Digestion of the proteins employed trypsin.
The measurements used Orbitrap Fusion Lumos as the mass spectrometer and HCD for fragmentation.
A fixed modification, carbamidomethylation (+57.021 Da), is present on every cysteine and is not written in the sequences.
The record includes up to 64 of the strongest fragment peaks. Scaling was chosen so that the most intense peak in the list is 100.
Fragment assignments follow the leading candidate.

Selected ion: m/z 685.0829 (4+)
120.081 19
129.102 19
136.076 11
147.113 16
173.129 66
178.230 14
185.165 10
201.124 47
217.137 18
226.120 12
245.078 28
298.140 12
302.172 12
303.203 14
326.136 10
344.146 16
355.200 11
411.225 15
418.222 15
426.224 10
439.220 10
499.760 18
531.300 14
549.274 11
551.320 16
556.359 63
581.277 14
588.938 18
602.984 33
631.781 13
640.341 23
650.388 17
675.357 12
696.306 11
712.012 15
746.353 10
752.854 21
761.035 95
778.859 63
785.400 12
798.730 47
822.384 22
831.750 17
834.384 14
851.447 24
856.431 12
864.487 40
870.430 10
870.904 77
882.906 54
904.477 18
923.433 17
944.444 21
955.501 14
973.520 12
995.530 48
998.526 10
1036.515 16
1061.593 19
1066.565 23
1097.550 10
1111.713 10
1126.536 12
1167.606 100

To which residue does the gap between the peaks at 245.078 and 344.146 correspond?
The spacing comes out at 99.068. That corresponds to valine (V), residue mass 99.068.

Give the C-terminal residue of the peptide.
K = lysine.

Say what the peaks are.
[(120.081, "imm F"), (129.102, "y1-H2O+"), (136.076, "imm Y"), (147.113, "y1+"), (245.078, "b2+"), (303.203, "y3+"), (326.136, "b3-H2O+"), (344.146, "b3+"), (418.222, "FNR internal"), (439.220, "b4-H2O+"), (549.274, "y5+"), (588.938, "y15+++"), (631.781, "y11++"), (696.306, "y12++"), (712.012, "y18+++"), (752.854, "y13++"), (761.035, "y19+++"), (785.400, "y7+"), (798.730, "y20+++"), (831.750, "y21+++"), (834.384, "y14++"), (856.431, "b7-H2O+"), (882.906, "y15++"), (923.433, "y16-H2O++"), (955.501, "b8-H2O+"), (973.520, "b8+")]

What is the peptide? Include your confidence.
EDVIFNRVPYLECSTEHVMN[Deamidated]GVK
Probability correct: 95%

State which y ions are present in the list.
y1, y3, y5, y7, y11, y12, y13, y14, y15, y18, y19, y20 and y21.

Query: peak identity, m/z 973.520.
The m/z 973.520 peak is b8+, meaning the first 8 residues (EDVIFNRV), charge 1+.

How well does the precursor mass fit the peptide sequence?
Calculation gives m/z 685.0795, hence an error of +5.0 ppm.

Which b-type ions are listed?
b2, b3 and b8.